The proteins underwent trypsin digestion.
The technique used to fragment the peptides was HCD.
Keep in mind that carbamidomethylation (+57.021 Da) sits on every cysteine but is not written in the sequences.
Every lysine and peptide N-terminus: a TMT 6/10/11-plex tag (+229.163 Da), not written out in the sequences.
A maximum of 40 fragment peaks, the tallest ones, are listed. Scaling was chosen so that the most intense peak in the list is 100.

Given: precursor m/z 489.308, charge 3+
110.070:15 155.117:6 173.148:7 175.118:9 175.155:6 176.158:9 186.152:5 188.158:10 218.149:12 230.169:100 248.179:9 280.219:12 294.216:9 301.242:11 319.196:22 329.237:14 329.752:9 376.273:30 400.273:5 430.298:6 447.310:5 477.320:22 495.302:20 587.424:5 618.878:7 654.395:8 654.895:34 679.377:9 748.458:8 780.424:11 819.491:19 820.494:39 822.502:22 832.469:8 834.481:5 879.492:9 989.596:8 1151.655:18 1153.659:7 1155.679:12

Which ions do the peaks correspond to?
y1+ +K at 376.273, y2+ +T at 477.320, y4+ +SD at 679.377, y5+ +T at 780.424, y6+ +V at 879.492, b1+ +K at 587.424, b1++ at 294.216, b5+ at 989.596, b5++ at 495.302, cleaved tag at 230.169

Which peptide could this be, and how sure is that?
1. KVTSDTK (very strong)

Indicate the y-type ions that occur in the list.
y1, y2, y4, y5 and y6.